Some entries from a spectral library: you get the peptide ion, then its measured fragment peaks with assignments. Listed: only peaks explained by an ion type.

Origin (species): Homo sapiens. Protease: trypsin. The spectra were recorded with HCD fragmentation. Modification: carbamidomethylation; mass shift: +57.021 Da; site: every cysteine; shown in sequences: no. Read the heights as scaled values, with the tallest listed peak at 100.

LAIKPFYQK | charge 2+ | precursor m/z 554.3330
120.081; 7.5 imm F
129.103; 100.0 y1-H2O
130.087; 10.2 y1-NH3
136.076; 16.7 imm Y
147.113; 18.1 y1
157.134; 33.0 a2
185.129; 32.3 b2
217.134; 8.9 int PF-CO
226.156; 2.8 int KP
242.187; 18.6 int IK
245.129; 14.5 int PF
257.161; 9.0 y2-H2O
258.144; 14.6 y2-NH3
275.171; 9.3 y2
292.130; 7.8 int YQ
298.213; 2.9 b3
373.227; 2.2 int KPF
405.731; 8.4 y6++
408.192; 15.0 int PFY
438.234; 12.9 y3
462.272; 6.1 y7++
497.791; 10.5 y8++
585.303; 6.8 y4
665.335; 11.2 y5-NH3
670.432; 6.1 b6
682.357; 99.2 y5
793.429; 2.6 y6-NH3
810.452; 27.8 y6
833.487; 7.4 b7
923.534; 20.0 y7
961.550; 2.0 b8
994.577; 5.8 y8
Est. probability: 99%

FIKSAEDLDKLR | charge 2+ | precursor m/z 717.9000
120.081; 14.9 imm F
175.118; 12.7 y1
233.164; 69.1 a2
242.185; 7.4 int IK
416.297; 60.5 y3
523.778; 10.5 y9++
578.813; 8.8 y10-H2O++
587.824; 67.7 y10++
644.401; 47.8 y5
759.435; 37.4 y6
888.482; 33.8 y7
959.508; 35.3 y8
1046.547; 100.0 y9
1174.645; 29.9 y10
1175.643; 36.7 y10 isotope
Est. probability: 99%